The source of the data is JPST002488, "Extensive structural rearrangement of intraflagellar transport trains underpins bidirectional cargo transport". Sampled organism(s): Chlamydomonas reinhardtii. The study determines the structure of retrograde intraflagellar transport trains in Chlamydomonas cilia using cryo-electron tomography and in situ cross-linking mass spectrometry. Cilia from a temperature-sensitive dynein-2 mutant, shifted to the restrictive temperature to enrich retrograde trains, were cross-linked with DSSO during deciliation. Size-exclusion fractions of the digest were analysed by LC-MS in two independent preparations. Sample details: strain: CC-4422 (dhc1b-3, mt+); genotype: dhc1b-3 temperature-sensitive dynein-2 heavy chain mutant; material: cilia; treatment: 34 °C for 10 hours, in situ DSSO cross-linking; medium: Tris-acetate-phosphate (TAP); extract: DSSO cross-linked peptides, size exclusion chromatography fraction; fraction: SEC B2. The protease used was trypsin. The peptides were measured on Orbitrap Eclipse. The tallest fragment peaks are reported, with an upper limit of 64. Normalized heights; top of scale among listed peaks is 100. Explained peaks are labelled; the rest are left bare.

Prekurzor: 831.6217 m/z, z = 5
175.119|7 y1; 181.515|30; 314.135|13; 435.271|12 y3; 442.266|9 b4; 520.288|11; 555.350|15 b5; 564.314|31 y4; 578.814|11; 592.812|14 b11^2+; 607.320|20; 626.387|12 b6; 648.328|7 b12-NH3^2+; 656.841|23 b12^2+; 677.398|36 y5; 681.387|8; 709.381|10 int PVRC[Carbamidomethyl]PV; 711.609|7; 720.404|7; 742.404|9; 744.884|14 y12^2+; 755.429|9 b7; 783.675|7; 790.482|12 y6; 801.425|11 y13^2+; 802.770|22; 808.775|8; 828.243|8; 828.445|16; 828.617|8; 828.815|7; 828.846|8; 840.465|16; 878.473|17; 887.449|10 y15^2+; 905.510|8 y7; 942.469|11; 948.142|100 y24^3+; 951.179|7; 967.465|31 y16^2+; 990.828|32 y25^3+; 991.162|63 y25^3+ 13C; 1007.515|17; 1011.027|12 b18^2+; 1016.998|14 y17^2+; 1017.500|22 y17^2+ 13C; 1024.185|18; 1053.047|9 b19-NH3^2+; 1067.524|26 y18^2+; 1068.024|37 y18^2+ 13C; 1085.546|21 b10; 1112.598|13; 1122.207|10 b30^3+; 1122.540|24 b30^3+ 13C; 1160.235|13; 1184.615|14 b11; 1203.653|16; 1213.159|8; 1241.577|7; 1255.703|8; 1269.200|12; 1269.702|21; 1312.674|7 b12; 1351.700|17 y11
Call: AKEILAEESNVQPVRC[Carbamidomethyl]PVTVC[Carbamidomethyl]GDIHGQFNDLLELFR
Confidence: 0.99
PTMs: carbamidomethylation on C16 and carbamidomethylation on C21; Chemical formula: C181H289N51O57S2; Calculated monoisotopic mass: 4153.0725 Da; Error: -0.1 ppm; Matched intensity: 64%; Bonds covered: 20 of 35; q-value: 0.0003; Protein match: Serine/threonine-protein phosphatase (CHLRE_03g199983v5, A8JBP0); Protein's organism: Chlamydomonas reinhardtii; Precursor neutral mass: 4153.072 Da